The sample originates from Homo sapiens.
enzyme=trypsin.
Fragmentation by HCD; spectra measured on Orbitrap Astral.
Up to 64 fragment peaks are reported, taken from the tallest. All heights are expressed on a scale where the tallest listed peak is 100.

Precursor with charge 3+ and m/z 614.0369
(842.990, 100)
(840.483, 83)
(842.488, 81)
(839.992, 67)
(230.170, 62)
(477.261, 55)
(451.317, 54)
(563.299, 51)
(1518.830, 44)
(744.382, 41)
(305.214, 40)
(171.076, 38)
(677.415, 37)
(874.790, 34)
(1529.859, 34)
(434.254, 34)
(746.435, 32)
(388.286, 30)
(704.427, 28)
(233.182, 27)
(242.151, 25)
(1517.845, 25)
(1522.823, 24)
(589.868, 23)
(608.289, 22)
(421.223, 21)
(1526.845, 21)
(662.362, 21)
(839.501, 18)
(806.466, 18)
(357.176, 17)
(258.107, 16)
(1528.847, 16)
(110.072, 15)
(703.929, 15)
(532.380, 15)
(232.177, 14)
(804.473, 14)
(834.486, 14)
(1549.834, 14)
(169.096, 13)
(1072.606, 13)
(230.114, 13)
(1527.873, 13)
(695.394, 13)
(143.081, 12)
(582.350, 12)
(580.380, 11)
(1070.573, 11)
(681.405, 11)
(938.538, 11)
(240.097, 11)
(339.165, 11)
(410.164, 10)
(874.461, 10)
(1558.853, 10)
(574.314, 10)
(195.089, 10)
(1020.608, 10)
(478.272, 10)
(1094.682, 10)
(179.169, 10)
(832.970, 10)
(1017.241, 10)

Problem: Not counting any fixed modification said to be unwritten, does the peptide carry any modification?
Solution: Yes, the peptide carries a TMTpro tag on the N-terminus, a TMTpro tag on K4, dehydration on S5 and a TMTpro tag on K8.

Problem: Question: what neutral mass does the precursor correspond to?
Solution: It is 1839.089 Da, since (m/z − 1.00728) × 3 gives that value.

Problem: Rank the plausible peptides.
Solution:
* [TMTpro]-EEVK[TMTpro]S[Dehydrated]PEK[TMTpro] [very likely]

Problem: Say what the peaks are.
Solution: 451.317 y1, 563.299 b2, 305.214 cleaved tag, 677.415 y3, 434.254 b1, 746.435 y4, 589.868 y5 2+, 662.362 b3, 703.929 y7 2+, 695.394 b7 2+, 582.350 b5 2+, 1094.682 b4

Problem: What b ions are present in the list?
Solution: b1, b2, b3, b4, b5 and b7.

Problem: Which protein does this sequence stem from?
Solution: Neurofilament heavy polypeptide (NEFH, P12036), residues 791 to 798.